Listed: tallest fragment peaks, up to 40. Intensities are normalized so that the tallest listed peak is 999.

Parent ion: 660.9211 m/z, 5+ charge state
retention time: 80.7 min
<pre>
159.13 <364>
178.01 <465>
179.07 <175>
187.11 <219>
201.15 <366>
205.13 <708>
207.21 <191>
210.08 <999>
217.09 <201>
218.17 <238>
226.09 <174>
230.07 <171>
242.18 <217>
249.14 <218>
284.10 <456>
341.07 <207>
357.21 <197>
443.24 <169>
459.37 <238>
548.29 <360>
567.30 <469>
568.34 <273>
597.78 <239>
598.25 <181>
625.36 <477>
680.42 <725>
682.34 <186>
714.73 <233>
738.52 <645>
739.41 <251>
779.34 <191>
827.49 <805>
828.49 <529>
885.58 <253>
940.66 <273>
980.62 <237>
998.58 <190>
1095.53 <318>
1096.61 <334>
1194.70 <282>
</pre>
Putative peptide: AVADGYHLLVELEDMGPAFQFC(+57.02)VLYWEK
Reliability: very likely
Molecular formula: C154H222N34O43S2; Theoretical neutral mass: 3299.5671 Da; Explained intensity: 30%; Bond coverage: 6 of 27; Precursor neutral mass: 3299.569 Da; Residues the ladder does not order: A1-A3, G5-L8, V10-V23, Y25-K28
Identified fragments:
- b(8), 827.49
- y(5), 738.52
- b(8) isotope, 828.49
- y(4), 625.36
- W immonium, 159.13
- b(9), 940.66
- y(5) isotope, 739.41
- y(7)-NH3, 980.62
- b(3), 242.18
- b(4), 357.21

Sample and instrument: Digested with trypsin. Fragmentation | HCD. The fragment scans are low resolution (about ±0.5 m/z).